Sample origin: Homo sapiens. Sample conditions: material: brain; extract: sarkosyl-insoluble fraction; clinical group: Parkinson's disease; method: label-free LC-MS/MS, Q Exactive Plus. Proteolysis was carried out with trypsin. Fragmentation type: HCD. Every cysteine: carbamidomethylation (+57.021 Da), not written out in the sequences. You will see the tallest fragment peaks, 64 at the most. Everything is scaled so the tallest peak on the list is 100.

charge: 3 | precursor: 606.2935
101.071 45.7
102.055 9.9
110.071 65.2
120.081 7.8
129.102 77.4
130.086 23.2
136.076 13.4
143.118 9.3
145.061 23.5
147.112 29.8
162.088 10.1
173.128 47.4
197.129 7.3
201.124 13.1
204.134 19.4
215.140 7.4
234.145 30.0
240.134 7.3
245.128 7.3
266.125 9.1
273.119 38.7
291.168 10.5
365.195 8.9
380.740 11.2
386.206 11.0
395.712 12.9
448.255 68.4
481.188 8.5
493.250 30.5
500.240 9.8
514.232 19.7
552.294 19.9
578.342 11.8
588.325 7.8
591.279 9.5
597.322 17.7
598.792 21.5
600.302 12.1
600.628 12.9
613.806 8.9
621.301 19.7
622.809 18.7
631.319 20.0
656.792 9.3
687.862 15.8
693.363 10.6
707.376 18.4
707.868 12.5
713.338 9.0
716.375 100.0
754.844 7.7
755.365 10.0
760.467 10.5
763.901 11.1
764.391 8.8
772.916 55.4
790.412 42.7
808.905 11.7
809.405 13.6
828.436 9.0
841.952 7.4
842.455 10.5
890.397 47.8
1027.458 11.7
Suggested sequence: RTFSEPGDHPGMLTSGK
ID confidence: 99%
Alternative assignments: none in contention
Modified residues: none; Error: +0.7 ppm; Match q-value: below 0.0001; Source protein: Uridine-cytidine kinase 1 (UCK1, Q9HA47); Position in protein: 250-266; Neutral mass: 1815.859 Da; Order not fixed by the main ion series: R1-E5, P6-D8
Annotated peaks: [(102.055, "E immonium"), (110.071, "H immonium"), (120.081, "F immonium"), (129.102, "y1-H2O"), (130.086, "y1-NH3"), (147.112, "y1"), (204.134, "y2"), (291.168, "y3"), (395.712, "y8++"), (514.232, "b9++"), (591.279, "b11++"), (598.792, "y12++"), (600.628, "precursor-NH3+++"), (621.301, "b5"), (656.792, "b12++"), (693.363, "y7"), (713.338, "b13++"), (754.844, "b14-H2O++"), (790.412, "y8"), (890.397, "b8"), (1027.458, "b9")]